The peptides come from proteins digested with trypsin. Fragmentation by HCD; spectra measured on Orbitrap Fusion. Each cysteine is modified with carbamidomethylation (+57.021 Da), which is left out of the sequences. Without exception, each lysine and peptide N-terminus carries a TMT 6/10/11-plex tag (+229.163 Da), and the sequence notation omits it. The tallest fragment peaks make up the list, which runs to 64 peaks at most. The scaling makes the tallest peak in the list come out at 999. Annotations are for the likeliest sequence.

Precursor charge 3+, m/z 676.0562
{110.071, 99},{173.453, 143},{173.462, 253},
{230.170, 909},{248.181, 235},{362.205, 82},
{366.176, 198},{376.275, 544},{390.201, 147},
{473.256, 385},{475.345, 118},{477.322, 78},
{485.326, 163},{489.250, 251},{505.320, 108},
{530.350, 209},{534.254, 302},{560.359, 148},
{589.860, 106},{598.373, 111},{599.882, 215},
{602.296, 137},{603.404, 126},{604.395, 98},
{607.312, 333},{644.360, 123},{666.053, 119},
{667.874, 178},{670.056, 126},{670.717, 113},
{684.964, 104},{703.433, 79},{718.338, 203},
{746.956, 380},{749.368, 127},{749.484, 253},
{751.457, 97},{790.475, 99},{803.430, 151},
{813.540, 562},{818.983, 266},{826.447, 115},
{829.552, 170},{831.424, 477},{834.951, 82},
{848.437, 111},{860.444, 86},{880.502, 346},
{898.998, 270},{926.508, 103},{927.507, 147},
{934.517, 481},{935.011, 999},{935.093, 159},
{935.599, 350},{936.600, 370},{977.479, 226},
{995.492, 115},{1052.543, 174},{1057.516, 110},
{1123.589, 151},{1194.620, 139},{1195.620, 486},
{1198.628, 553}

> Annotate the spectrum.
ion	m/z
y1 +K	376.28
y2 +V	475.35
y3 +Q	603.40
y5 +PL	813.54
y6²⁺ +R	485.33
y8²⁺ +PE	598.37
y11²⁺ +PSL	746.96
y12²⁺ +S	790.48
y13²⁺ +G	818.98
b1 +C	390.20
b3 +GS	534.25
b5 +PS	718.34
b6 +L	831.42
b8 +PE	1057.52
b9²⁺ +R	607.31
y8-NH3²⁺	589.86
b9-H2O	1195.62
a1	362.21
a6	803.43
precursor-H2O³⁺	670.06
intact tag	230.17

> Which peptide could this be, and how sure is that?
1) CGSPSLPERPLQVK | high
Looks chimeric with: AGDEFVEK (2+), giving b3 473.26, y2 505.32, b4 602.30, b5 749.37, y4 751.46, b6 848.44, y5 880.50, b7 977.48, y7 1052.54